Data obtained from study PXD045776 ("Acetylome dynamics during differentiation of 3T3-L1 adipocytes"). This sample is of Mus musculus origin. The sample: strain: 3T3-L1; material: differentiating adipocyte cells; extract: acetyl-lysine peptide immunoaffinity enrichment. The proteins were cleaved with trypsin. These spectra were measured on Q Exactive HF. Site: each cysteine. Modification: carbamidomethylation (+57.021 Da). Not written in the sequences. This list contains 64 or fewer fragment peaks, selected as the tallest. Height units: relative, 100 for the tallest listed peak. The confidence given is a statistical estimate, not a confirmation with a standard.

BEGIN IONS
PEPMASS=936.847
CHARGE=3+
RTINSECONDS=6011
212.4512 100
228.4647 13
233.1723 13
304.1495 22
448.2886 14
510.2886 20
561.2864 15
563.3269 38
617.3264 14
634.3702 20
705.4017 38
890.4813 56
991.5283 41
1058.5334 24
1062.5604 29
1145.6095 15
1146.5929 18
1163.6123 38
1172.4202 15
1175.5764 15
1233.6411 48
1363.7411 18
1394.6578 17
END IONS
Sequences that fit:
1) LEGPLPASGVSPGAIVTVTATGQAAGK(+56.03)FR 40%
2) none of these 60%
Fragment matches:
563.3269,y4
634.3702,y5
705.4017,y6
890.4813,y8
991.5283,y9
1062.5604,y10
1163.6123,y11
1363.7411,y13
510.2886,b5
1233.6411,b14
1145.6095,y11-H2O
1146.5929,y11-NH3